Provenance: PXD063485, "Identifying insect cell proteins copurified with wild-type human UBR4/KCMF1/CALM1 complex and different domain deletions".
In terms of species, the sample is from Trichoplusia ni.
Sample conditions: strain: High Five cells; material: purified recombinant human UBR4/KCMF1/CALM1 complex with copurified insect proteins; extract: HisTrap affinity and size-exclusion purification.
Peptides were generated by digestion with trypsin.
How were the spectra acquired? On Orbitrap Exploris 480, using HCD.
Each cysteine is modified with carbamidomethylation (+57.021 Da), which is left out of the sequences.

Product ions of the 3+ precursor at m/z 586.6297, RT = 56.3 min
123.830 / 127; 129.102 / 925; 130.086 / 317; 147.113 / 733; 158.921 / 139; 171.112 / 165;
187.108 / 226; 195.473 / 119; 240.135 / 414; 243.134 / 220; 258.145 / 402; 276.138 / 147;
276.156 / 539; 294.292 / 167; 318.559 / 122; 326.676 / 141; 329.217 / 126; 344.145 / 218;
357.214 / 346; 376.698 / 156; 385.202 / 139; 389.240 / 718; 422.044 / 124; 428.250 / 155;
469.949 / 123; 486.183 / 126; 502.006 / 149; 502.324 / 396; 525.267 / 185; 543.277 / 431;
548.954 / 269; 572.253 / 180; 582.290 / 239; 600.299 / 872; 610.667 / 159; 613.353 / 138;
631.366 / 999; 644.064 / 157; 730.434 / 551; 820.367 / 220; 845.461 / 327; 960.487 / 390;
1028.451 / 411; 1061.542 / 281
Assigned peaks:
  147.11 y1
  276.16 y2
  389.24 y3
  502.32 y4
  631.37 y5
  730.43 y6
  845.46 y7
  960.49 y8
  1061.54 y9
  258.15 b2
  357.21 b3
  428.25 b4
  543.28 b5
  600.30 b6
  1028.45 b10
  129.10 y1-H2O
  130.09 y1-NH3
  613.35 y5-H2O
  240.14 b2-H2O
  525.27 b5-H2O
  582.29 b6-H2O
  329.22 a3
  171.11 internal VA
  243.13 internal EI
  344.15 internal DVE
Best hit: KEVADGPTDDVEIIEK
Match probability: 99%
Could also be: none close
PTMs: none
Elemental formula: C75H124N18O30
Calculated mass: 1756.8731 Da
Intensity explained: 78%
Cleavages seen: 14 of 15
Taxon: Trichoplusia ni
Residues whose order the peaks leave open: K1-E2